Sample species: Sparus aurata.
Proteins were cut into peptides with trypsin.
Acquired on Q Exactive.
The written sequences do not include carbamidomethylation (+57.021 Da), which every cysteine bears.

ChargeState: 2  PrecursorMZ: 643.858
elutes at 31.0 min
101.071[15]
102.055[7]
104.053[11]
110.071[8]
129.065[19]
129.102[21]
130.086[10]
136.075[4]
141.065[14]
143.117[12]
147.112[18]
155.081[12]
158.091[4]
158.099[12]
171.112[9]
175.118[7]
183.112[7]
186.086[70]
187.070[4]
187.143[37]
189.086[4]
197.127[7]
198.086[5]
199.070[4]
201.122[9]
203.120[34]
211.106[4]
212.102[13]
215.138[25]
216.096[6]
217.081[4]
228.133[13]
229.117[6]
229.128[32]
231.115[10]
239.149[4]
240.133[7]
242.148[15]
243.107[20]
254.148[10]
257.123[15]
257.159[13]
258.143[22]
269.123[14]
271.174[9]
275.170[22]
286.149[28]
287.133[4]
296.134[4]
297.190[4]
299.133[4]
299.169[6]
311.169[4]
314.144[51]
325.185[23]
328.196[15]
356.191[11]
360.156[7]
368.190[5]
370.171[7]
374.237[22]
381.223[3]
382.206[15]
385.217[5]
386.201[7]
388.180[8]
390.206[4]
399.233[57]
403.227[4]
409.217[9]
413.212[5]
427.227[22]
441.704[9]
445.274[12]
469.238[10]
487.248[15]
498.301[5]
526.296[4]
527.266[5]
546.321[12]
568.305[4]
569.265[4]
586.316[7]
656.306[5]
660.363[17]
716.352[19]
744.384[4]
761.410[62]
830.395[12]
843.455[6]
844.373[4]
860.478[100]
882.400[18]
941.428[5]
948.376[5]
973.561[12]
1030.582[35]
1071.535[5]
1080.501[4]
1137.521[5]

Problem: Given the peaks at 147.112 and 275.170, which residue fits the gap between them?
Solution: Observed 128.058, residue mass 128.059, matched to glutamine (Q).

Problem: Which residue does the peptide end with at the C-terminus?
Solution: Lysine, symbol K.

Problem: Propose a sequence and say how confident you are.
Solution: AGGAGIVTNTAVQK
How sure: 99%

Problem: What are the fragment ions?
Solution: 101.071 (a2), 129.065 (b2), 129.102 (y1-H2O), 130.086 (y1-NH3), 143.117 (int GI-CO), 147.112 (y1), 158.091 (a3), 171.112 (int GI), 183.112 (int VT-H2O), 186.086 (b3), 198.086 (int TN-H2O), 201.122 (int VT), 216.096 (int TN), 228.133 (int VQ), 229.128 (a4), 242.148 (int AGI), 243.107 (int GGAG), 257.123 (b4), 257.159 (y2-H2O), 258.143 (y2-NH3), 269.123 (int NTA-H2O), 275.170 (y2), 286.149 (a5), 287.133 (int NTA), 296.134 (b5-H2O), 299.169 (int AVQ), 314.144 (b5), 374.237 (y3), 386.201 (int NTAV), 388.180 (int TNTA), 399.233 (a6), 409.217 (b6-H2O), 427.227 (b6), 445.274 (y4), 498.301 (a7), 526.296 (b7), 546.321 (y5), 660.363 (y6), 744.384 (y7-NH3), 761.410 (y7), 843.455 (y8-NH3), 860.478 (y8), 973.561 (y9), 1030.582 (y10)
Probably mixed in: TIIQNPTDQQK (2+), giving 215.138 (b2), 403.227 (y3), 716.352 (y6), 830.395 (y7), 1071.535 (y9)